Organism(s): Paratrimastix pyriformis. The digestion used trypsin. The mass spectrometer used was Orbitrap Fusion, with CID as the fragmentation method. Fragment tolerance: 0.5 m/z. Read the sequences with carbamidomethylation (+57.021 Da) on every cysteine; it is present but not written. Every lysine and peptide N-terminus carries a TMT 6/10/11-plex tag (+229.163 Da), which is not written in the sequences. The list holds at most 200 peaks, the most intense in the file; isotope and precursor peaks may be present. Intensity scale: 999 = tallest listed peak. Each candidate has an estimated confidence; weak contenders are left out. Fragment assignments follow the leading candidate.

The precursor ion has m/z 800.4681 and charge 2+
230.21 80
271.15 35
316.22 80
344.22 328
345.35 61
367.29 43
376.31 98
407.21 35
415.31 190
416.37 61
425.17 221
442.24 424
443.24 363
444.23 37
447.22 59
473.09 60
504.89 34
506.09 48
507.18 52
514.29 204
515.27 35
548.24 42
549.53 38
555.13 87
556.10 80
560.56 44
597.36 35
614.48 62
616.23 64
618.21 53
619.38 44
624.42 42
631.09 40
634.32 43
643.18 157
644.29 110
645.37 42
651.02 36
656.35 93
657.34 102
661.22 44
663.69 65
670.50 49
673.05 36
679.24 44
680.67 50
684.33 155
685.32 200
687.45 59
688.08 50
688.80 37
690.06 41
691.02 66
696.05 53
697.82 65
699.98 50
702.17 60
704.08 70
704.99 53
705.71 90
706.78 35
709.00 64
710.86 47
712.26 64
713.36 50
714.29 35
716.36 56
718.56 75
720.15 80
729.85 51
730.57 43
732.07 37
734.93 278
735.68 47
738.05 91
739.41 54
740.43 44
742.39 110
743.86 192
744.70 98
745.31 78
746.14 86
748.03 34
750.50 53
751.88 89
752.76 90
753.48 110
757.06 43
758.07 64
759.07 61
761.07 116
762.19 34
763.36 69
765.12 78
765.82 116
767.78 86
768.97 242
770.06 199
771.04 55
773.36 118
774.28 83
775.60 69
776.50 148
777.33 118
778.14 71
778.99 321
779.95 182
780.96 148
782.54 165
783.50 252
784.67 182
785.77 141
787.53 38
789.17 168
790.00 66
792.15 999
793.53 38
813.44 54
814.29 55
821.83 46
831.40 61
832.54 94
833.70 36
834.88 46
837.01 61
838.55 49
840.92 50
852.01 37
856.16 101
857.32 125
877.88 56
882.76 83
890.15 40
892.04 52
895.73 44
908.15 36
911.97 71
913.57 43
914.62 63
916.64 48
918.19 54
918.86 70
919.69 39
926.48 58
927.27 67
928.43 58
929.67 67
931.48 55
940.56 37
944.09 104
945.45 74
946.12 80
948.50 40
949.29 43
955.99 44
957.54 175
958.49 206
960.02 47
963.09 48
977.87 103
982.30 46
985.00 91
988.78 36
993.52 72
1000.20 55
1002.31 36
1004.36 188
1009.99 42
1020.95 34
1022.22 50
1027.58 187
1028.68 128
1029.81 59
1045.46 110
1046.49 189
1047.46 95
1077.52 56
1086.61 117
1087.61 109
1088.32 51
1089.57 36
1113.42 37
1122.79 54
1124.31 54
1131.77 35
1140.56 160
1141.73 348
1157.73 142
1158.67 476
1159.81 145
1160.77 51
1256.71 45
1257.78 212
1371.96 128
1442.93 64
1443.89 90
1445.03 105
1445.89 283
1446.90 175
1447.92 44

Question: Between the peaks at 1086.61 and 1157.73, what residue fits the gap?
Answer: Measured gap 71.12 versus residue mass 71.04: a match to alanine (A).

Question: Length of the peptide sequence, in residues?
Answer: 13 residues.

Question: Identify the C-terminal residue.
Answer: Residue: arginine (R).

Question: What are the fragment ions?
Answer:
| m/z | ion |
|---|---|
| 1158.67 | b9 |
| 442.24 | y4 |
| 344.22 | b1 |
| 425.17 | b2-H2O or y4-NH3 |
| 514.29 | b3 |
| 415.31 | a2 |
| 1027.58 | b8-H2O |
| 957.54 | y9 |
| 1140.56 | y11-NH3 or b9-H2O |
| 1159.81 | b9 iso1 |
| 1157.73 | y11 |
| 1028.68 | b8-H2O iso1 |
| 1086.61 | y10 |
| 1045.46 | b8 |
| 656.35 | y6 |
| 316.22 | a1 |
| 831.40 | b6 |
| 926.48 | b7-H2O |
| 716.36 | a5 |
| 813.44 | b6-H2O |
| 1256.71 | y12 |
| 940.56 | y9-NH3 |
| 515.27 | b3 iso1 |
| 271.15 | y2-NH3 |

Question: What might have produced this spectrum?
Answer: NVAETSLTIPGIR (high)

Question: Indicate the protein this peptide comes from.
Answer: ATP-dependent RNA helicase DEAH13 (PAPYR_4964, A0ABQ8UIW9), residues 795 to 807.

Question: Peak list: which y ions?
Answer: y4, y6, y9, y10, y11 and y12.

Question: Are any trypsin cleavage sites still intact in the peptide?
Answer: There are none.

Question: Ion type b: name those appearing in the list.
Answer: b1, b3, b6, b8 and b9.